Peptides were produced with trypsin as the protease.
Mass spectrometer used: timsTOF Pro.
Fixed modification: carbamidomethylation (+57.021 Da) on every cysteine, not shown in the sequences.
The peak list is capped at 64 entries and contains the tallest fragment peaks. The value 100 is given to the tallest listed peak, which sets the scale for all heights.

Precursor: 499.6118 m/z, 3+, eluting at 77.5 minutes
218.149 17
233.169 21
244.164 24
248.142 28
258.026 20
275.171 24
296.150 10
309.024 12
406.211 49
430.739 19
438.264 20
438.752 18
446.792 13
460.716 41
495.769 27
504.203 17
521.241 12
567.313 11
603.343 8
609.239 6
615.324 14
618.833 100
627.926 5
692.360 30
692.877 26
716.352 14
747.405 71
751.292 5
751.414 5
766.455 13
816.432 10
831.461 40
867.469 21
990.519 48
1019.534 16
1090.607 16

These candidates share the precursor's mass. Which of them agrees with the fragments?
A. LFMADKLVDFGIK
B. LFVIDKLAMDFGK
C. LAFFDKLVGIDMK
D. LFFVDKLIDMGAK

D; LFFVDKLIDMGAK. Matched b and y ions stand at 2 for A, 2 for B, 1 for C and 9 for D.

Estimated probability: 0.99
Explained peaks: {"618.833": "y11^2", "747.405": "y7", "406.211": "y4", "990.519": "y9", "692.360": "y12^2", "495.769": "y9^2", "275.171": "y3", "233.169": "a2", "218.149": "y2", "504.203": "y5-NH3", "521.241": "y5"}